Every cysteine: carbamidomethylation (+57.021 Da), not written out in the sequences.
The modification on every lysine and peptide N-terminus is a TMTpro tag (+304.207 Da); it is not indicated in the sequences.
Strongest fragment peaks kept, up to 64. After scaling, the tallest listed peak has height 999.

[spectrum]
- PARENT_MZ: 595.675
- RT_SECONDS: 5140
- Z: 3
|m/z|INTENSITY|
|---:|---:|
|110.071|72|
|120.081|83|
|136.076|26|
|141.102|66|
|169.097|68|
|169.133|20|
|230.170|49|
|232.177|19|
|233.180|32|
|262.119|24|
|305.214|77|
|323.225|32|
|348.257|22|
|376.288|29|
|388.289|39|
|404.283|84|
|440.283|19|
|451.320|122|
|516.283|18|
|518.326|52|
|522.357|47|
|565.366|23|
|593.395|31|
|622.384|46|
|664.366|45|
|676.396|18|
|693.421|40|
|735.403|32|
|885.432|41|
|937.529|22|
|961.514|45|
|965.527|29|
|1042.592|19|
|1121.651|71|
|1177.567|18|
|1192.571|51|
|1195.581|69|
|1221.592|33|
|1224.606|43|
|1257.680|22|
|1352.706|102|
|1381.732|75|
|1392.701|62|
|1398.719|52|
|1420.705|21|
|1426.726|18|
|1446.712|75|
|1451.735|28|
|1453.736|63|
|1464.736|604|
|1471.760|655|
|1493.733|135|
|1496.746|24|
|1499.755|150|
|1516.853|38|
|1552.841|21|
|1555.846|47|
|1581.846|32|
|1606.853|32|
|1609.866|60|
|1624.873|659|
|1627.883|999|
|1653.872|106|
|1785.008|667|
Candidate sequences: no peptide assigned

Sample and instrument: This one is from Rattus norvegicus. The proteins underwent trypsin digestion. The instrument in this experiment was Q Exactive HF.